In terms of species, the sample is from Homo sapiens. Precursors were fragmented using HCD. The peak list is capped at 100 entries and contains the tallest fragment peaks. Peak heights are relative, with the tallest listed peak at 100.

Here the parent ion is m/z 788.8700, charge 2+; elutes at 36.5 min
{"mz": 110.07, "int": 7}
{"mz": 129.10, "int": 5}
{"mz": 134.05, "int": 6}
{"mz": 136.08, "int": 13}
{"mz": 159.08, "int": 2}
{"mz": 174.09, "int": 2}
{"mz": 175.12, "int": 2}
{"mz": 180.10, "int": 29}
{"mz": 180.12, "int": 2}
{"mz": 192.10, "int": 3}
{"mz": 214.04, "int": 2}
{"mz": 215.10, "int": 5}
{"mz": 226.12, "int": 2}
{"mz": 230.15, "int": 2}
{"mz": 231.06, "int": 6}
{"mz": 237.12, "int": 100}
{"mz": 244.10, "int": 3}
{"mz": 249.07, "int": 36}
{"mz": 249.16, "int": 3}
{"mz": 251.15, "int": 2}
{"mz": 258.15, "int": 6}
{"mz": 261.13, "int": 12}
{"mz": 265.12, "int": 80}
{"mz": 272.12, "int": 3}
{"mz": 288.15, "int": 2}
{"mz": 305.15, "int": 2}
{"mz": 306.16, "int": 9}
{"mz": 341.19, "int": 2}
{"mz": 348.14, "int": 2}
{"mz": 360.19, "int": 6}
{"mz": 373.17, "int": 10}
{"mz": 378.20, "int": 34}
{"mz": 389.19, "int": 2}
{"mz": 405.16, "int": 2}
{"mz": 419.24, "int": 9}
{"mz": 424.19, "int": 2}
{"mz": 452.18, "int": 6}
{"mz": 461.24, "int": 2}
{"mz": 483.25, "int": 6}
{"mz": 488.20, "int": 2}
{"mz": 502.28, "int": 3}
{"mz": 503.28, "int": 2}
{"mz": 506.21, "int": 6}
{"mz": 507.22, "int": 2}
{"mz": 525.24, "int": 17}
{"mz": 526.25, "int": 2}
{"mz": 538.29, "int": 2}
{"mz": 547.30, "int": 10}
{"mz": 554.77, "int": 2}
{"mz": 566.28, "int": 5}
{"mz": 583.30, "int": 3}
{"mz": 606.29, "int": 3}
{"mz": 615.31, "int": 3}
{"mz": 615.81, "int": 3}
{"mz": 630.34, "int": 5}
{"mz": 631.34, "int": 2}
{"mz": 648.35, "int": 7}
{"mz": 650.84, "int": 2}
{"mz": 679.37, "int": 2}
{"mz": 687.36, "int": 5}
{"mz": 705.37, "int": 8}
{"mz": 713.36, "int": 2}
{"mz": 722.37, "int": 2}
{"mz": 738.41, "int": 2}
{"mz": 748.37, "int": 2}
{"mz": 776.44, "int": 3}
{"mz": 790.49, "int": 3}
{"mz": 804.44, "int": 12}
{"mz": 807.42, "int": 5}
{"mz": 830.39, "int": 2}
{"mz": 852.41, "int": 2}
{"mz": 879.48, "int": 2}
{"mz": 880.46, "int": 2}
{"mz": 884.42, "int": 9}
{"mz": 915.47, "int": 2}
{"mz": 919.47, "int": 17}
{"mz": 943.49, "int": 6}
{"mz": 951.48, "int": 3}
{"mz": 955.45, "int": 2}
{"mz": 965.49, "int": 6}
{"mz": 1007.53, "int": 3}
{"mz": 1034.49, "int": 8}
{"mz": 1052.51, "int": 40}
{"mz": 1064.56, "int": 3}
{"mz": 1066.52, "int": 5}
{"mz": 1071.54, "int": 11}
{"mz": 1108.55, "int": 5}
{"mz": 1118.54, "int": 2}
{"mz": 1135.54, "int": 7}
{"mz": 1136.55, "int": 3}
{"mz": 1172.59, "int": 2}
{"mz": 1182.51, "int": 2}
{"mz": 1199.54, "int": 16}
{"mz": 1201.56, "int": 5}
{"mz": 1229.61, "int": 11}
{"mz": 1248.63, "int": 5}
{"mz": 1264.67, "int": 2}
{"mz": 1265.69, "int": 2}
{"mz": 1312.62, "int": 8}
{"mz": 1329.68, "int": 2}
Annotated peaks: 134.05 [y1+]; 249.07 [y2+]; 348.14 [y3+]; 405.16 [y4+]; 506.21 [y5+]; 884.42 [y8+]; 955.45 [y9+]; 1052.51 [y10+]; 1199.54 [y11+]; 1312.62 [y12+]; 265.12 [b2+]; 378.20 [b3+]; 525.24 [b4+]; 830.39 [b7+]; 943.49 [b8+]; 1071.54 [b9+]; 1172.59 [b10+]; 1229.61 [b11+]; 615.31 [b11++]; 231.06 [y2-H2O+]; 488.20 [y5-H2O+]; 1034.49 [y10-H2O+]; 1135.54 [y11-CH4SO+]; 1182.51 [y11-NH3+]; 1248.63 [y12-CH4SO+]; 360.19 [b3-H2O+]; 461.24 [b4-CH4SO+]; 507.22 [b4-H2O+]; 879.48 [b8-CH4SO+]; 1007.53 [b9-CH4SO+]; 1264.67 [b12-CH4SO+]; 237.12 [a2+]; 159.08 [TG internal]; 215.10 [VD internal]; 251.15 [HL internal]; 258.15 [TGV internal]; 261.13 [IM[Oxidation] internal]; 272.12 [GVD internal]; 306.16 [PAH internal]; 373.17 [TGVD internal]; 419.24 [PAHL internal]; 424.19 [YIM[Oxidation] internal]; 547.30 [PAHLQ internal]; 648.35 [PAHLQT internal]; 110.07 [immonium H]; 136.08 [immonium Y]; 615.81 [b11++ isotope]
First choice: TYIM[Oxidation]PAHLQTGVDD
Confidence in the match: 0.90
Competing matches: n/a
Calculated mass: 1575.7239 Da; Precursor error: +1.0 ppm; Matched intensity: 72%; Bond coverage: 12 of 13; Source protein: Phenylethanolamine N-methyltransferase (PNMT, P11086)